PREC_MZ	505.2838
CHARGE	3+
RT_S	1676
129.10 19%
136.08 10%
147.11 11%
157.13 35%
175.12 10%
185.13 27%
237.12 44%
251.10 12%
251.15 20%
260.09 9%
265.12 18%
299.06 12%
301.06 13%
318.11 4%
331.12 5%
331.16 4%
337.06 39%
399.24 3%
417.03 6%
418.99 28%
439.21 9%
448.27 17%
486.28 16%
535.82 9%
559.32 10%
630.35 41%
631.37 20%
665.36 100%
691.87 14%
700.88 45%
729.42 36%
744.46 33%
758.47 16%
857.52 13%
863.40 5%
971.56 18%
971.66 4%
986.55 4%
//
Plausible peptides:
* LASGDVNKVAE(+57.02)VVR (moderate)
Precursor neutral mass: 1512.830 Da
Labelled peaks:
* 157.13 = a2
* 175.12 = y1
* 185.13 = b2
* 260.09 = SGD internal
* 331.12 = ASGD internal
* 486.28 = y8++
* 535.82 = y9++
* 559.32 = y4
* 630.35 = y5
* 665.36 = y12++
* 691.87 = y13-H2O++
* 700.88 = y13++
* 729.42 = y6
* 857.52 = y7
* 971.56 = y8

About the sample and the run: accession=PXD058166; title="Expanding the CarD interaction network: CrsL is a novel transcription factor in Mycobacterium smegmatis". Sampled organism(s): Mycolicibacterium smegmatis. Conditions of this sample: material: cells; genotype: CarD-FLAG; treatment: anhydrotetracycline induction; dose: 1 ng/mL anhydrotetracycline; time: exponential phase (6 h); medium: Middlebrook 7H9 with 0.2% glycerol and 0.05% Tween 80; extract: anti-FLAG immunoprecipitation eluate. The digestion used trypsin. The mass spectrometer used was Orbitrap Fusion Lumos, with HCD as the fragmentation method.